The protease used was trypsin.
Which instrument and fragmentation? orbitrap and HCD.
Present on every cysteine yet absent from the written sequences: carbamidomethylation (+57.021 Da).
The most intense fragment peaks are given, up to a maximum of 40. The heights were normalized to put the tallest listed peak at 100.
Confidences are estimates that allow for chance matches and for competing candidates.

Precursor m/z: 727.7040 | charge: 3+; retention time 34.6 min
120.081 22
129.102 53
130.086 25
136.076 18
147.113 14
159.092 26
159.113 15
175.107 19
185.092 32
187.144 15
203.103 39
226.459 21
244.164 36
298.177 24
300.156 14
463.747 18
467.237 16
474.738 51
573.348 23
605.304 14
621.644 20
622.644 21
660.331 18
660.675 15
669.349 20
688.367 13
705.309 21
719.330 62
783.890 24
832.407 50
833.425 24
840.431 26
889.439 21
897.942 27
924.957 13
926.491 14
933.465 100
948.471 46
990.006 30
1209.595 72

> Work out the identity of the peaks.
159.092 [imm W]; 175.107 [a2]; 185.092 [b2-H2O]; 203.103 [b2]; 298.177 [b3-H2O]; 300.156 [int. IAD]; 463.747 [y7++]; 573.348 [y4]; 605.304 [y10++]; 622.644 [y16+++]; 669.349 [y11++]; 688.367 [y5]; 783.890 [y13++]; 840.431 [y14++]; 889.439 [y15-NH3++]; 897.942 [y15++]; 924.957 [y16-NH3++]; 926.491 [y7]; 933.465 [y16++]; 990.006 [y17++]; 1209.595 [y10]

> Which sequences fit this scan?
TTIADLNDKPADTHDVWLR - high